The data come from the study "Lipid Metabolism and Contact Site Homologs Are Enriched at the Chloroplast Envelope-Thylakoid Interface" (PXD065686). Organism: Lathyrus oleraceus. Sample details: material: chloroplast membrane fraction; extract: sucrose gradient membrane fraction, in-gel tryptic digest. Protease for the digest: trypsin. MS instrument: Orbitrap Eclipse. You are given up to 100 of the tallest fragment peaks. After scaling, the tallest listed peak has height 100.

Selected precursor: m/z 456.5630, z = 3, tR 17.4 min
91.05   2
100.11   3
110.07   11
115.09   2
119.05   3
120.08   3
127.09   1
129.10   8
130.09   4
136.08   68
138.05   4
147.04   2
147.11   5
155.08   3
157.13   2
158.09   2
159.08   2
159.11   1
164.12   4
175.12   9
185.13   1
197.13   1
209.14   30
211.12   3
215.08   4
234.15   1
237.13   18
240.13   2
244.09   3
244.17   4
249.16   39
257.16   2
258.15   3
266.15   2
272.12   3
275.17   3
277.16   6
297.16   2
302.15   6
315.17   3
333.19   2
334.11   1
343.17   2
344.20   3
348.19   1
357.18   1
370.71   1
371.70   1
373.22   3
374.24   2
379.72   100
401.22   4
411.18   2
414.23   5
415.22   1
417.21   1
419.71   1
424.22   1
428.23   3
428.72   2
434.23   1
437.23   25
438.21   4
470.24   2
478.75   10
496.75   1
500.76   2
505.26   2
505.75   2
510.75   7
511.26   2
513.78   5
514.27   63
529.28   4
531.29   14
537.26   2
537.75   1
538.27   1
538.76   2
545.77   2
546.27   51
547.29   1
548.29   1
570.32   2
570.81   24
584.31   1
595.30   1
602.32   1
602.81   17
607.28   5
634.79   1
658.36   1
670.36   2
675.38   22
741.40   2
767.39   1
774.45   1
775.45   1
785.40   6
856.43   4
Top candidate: YLAM[Oxidation]N[Deamidated]ARPTASR
Certainty: 0.99
Other contenders: none
Mods: oxidation on M4 and deamidation on N5; Calculated mass: 1366.6663 Da; Precursor mass error: +0.6 ppm; Intensity explained: 66%; Backbone bonds with an ion: 10 of 11; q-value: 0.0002; Precursor neutral mass: 1366.667 Da
What each peak is:
175.12,y1
333.19,y3
434.23,y4
531.29,y5
266.15,y5^2
344.20,y6^2
379.72,y7^2
437.23,y8^2
510.75,y9^2
546.27,y10^2
602.81,y11^2
277.16,b2
348.19,b3
158.09,y1-17
417.21,y4-17
670.36,y6-17
741.40,y7-17
370.71,y7-18^2
856.43,y8-17
428.72,y8-17^2
478.75,y9-64^2
514.27,y10-64^2
537.26,y10-18^2
537.75,y10-17^2
570.81,y11-64^2
249.16,a2
157.13,int LA-28
159.08,int AS
185.13,int LA
334.11,int AM[Oxidation]N[Deamidated]
357.18,int PTAS
136.08,imm(Y)